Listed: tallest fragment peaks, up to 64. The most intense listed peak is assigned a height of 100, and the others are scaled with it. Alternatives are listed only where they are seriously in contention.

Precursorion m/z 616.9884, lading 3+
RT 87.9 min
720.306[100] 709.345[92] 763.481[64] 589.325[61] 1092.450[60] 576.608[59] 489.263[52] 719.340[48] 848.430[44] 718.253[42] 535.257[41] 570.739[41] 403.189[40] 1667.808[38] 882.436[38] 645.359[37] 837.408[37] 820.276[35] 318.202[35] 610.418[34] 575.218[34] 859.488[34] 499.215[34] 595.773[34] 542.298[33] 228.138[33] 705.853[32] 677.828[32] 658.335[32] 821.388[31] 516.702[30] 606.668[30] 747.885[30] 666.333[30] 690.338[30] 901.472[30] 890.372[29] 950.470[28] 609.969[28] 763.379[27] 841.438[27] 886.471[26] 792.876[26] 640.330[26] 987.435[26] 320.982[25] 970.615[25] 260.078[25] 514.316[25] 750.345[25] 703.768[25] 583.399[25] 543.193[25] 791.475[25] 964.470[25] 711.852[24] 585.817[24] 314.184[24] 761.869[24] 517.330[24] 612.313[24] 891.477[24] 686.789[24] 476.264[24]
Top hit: GKVVLLFSDGLDDDVEK
Certainty: uncertain, 60%
Assigned peaks:
720.306[100][y6] 709.345[92][unknown] 763.481[64][unknown] 589.325[61][unknown] 1092.450[60][y10] 576.608[59][unknown] 489.263[52][unknown] 719.340[48][unknown] 848.430[44][unknown] 718.253[42][unknown] 535.257[41][unknown] 570.739[41][unknown] 403.189[40][unknown] 1667.808[38][unknown] 882.436[38][unknown] 645.359[37][unknown] 837.408[37][unknown] 820.276[35][unknown] 318.202[35][unknown] 610.418[34][b6] 575.218[34][unknown] 859.488[34][unknown] 499.215[34][unknown] 595.773[34][unknown] 542.298[33][unknown] 228.138[33][unknown] 705.853[32][unknown] 677.828[32][unknown] 658.335[32][unknown] 821.388[31][unknown] 516.702[30][unknown] 606.668[30][unknown] 747.885[30][unknown] 666.333[30][unknown] 690.338[30][unknown] 901.472[30][unknown] 890.372[29][unknown] 950.470[28][unknown] 609.969[28][unknown] 763.379[27][unknown] 841.438[27][unknown] 886.471[26][unknown] 792.876[26][unknown] 640.330[26][unknown] 987.435[26][y9-H2O] 320.982[25][unknown] 970.615[25][unknown] 260.078[25][unknown] 514.316[25][unknown] 750.345[25][unknown] 703.768[25][unknown] 583.399[25][unknown] 543.193[25][unknown] 791.475[25][unknown] 964.470[25][unknown] 711.852[24][unknown] 585.817[24][unknown] 314.184[24][unknown] 761.869[24][unknown] 517.330[24][unknown] 612.313[24][unknown] 891.477[24][unknown] 686.789[24][unknown] 476.264[24][unknown]

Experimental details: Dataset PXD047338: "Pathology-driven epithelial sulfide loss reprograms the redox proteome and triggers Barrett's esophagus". Sample: Homo sapiens. Sample details: material: esophageal biopsy. Peptides were generated by digestion with trypsin. Instrument: timsTOF Pro 2.